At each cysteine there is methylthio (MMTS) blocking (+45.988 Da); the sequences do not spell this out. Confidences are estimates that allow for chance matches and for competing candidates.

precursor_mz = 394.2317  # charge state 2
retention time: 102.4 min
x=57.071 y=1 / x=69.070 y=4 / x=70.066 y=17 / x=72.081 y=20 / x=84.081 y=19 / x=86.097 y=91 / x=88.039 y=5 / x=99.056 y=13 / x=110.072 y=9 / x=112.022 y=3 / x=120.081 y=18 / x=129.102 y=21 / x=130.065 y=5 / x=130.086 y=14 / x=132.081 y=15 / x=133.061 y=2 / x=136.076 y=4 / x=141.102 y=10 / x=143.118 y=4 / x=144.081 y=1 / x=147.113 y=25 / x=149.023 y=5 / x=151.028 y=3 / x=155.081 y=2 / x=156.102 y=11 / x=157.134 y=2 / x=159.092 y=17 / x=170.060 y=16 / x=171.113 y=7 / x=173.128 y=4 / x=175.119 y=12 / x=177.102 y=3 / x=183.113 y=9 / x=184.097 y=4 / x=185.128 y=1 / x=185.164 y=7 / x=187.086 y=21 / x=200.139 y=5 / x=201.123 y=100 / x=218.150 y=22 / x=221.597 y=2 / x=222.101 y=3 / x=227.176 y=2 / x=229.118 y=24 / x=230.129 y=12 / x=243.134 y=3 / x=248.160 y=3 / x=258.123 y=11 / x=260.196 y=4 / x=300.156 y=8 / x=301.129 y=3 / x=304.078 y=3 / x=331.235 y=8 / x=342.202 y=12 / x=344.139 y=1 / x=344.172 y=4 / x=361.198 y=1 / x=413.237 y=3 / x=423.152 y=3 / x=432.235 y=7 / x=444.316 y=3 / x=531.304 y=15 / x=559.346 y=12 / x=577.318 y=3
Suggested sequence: DIDLLAK (confidence 0.95)
Modifications: none; Calculated monoisotopic mass: 786.4487 Da; Precursor mass error: +0.2 ppm; Intensity explained: 53%; From protein: Protein polybromo-1 (PBRM1, Q86U86); Residues: 251-257; Organism: Homo sapiens; Neutral mass: 786.449 Da
Peak annotations: 147.11 [y1], 218.15 [y2], 331.24 [y3], 444.32 [y4], 559.35 [y5], 229.12 [b2], 344.14 [b3], 129.10 [y1-H2O], 130.09 [y1-NH3], 200.14 [y2-H2O], 88.04 [a1], 201.12 [a2], 157.13 [int. LA-CO], 185.13 [int. LA], 227.18 [int. LL], 342.20 [int. IDL], 413.24 [int. DLLA], 84.08 [K-NH3 immonium], 86.10 [L/I immonium]

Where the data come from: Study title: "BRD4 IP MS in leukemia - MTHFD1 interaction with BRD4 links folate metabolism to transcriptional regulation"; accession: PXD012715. In terms of species, the sample is from Homo sapiens. Recorded for this sample: strain: MV4-11; material: nuclear extract of leukemia cells; treatment: anti-BRD4 pull-down; extract: BRD4 immunopurification, on-bead digest. The proteins underwent trypsin digestion. Tandem mass spectra were obtained on Q Exactive by means of HCD fragmentation.